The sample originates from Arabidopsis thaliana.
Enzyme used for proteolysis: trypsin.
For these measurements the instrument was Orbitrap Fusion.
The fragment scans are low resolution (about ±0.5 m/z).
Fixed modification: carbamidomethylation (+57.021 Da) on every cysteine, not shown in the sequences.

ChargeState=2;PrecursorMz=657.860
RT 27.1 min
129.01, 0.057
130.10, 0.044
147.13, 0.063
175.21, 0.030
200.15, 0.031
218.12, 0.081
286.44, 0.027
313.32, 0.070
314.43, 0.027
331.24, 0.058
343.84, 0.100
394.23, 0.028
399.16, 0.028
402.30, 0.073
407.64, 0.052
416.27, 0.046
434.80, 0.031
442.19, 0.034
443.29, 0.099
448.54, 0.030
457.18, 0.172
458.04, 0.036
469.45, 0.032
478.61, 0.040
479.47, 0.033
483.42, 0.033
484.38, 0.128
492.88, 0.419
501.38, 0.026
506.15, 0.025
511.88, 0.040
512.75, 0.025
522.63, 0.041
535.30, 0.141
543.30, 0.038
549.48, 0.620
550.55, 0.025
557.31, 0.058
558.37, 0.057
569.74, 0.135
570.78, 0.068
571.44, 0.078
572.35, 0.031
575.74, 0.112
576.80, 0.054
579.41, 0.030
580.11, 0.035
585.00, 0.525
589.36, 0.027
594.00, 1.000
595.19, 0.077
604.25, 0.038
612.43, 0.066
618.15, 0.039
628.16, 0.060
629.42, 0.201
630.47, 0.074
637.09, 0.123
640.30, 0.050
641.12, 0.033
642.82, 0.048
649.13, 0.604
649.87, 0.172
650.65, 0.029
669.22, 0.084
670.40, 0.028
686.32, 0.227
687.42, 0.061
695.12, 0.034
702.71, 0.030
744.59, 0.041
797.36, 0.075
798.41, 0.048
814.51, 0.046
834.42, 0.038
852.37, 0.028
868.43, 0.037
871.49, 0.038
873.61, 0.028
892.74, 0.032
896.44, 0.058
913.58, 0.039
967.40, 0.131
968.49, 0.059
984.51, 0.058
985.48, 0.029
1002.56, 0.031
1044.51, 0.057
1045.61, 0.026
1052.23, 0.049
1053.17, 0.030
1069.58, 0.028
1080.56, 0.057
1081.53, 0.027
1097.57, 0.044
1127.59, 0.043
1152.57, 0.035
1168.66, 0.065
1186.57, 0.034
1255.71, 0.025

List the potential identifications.
  RREEDQVALAK | confident

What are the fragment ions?
549.48 (b9^2); 649.13 (p-H2O^2); 585.00 (b10^2); 492.88 (b8^2 or y9-H2O^2); 686.32 (b5); 629.42 (y6); 457.18 (b7^2); 967.40 (b8-NH3); 484.38 (y5-NH3); 343.84 (b5^2); 669.22 (b5-NH3); 218.12 (y2); 797.36 (b6-NH3); 630.47 (y6 M+1); 402.30 (y4); 612.43 (y6-NH3); 1168.66 (b10); 147.13 (y1); 687.42 (b5 M+1); 968.49 (b8-NH3 M+1); 896.44 (b7-NH3); 331.24 (y3); 1080.56 (b9-NH3); 798.41 (b6-NH3 M+1); 814.51 (b6); 1097.57 (b9); 913.58 (b7); 543.30 (a4); 442.19 (b3); 200.15 (y2-H2O); 1002.56 (y9); 670.40 (b5-NH3 M+1); 1069.58 (a9); 1081.53 (b9-NH3 M+1); 501.38 (y5)

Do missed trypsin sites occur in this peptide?
2 missed, following R1 and R2.